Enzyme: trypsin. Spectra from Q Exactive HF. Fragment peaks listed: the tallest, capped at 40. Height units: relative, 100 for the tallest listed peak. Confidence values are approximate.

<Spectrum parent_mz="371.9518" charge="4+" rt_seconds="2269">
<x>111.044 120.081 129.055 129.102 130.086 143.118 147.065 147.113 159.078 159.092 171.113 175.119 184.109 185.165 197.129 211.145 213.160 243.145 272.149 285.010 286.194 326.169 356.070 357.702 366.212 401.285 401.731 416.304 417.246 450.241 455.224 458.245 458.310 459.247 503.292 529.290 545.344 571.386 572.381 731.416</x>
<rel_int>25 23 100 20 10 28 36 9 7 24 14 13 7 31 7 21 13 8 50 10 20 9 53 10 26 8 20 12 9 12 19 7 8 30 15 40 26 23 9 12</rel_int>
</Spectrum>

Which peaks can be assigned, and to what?
147.113 = y1, 416.304 = y3, 545.344 = y4, 731.416 = y5, 366.212 = y5++, 401.731 = y6++, 459.247 = y7++, 243.145 = b2, 455.224 = b4, 129.102 = y1-H2O, 130.086 = y1-NH3, 357.702 = y5-NH3++, 450.241 = y7-H2O++, 326.169 = int(PDI), 159.092 = imm. W

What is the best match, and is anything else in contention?
NKPDIDAWELRK
Reliability: 99%
Other candidates: none